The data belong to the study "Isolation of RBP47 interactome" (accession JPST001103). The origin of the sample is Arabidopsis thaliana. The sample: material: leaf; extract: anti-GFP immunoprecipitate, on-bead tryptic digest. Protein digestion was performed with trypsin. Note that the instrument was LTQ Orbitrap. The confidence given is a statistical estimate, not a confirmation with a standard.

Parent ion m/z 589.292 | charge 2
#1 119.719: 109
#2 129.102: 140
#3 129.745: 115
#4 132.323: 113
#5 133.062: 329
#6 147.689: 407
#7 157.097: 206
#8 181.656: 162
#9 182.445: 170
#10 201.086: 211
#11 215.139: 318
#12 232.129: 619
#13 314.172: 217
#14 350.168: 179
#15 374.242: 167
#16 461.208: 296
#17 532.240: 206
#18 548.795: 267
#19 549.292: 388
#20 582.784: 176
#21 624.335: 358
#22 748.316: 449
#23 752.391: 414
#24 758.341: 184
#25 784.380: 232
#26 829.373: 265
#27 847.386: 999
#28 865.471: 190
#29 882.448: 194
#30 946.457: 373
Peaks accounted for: 847.386 -> b8, 232.129 -> y3, 748.316 -> b7, 946.457 -> b9, 133.062 -> y2, 461.208 -> b4, 829.373 -> b8-H2O, 314.172 -> b3, 201.086 -> b2, 532.240 -> b5, 157.097 -> internal VG, 129.102 -> internal VG-CO
Peptide: AEIM[Oxidation]ASEVVVGG
Confidence: confident, 99%
Chemical formula: C49H84N12O19S; Bond coverage: 8 of 11